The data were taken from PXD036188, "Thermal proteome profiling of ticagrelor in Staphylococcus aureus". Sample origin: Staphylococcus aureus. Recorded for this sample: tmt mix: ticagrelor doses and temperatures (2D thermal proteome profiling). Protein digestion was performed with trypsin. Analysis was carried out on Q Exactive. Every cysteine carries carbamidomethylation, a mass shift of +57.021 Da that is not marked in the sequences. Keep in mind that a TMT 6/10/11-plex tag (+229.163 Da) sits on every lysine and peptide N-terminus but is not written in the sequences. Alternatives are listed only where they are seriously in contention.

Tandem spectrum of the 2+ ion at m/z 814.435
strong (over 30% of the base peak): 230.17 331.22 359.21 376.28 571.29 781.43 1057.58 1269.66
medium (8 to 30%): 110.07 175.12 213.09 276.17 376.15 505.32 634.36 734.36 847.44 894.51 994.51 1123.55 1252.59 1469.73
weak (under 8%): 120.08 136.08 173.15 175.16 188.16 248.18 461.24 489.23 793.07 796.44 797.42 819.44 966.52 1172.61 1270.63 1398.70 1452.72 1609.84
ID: EPDYLFEEK (confidence 99%)
Mods: only the fixed ones
Elemental formula: C70[13C]8H116N12[15N]2O23
Calculated monoisotopic mass: 1626.8547 Da
Cleavages seen: 8 of 8
Measured neutral mass: 1626.855 Da
Stretches of unproven order: none
Peak annotations: 376.28 -> y1, 505.32 -> y2, 634.36 -> y3, 781.43 -> y4, 894.51 -> y5, 1057.58 -> y6, 1172.61 -> y7, 1269.66 -> y8, 359.21 -> b1, 571.29 -> b3, 734.36 -> b4, 847.44 -> b5, 994.51 -> b6, 1123.55 -> b7, 1252.59 -> b8, 331.22 -> a1, 819.44 -> a5, 966.52 -> a6, 213.09 -> int(PD), 376.15 -> int(PDY), 489.23 -> int(PDYL), 120.08 -> imm F, 136.08 -> imm Y, 230.17 -> intact tag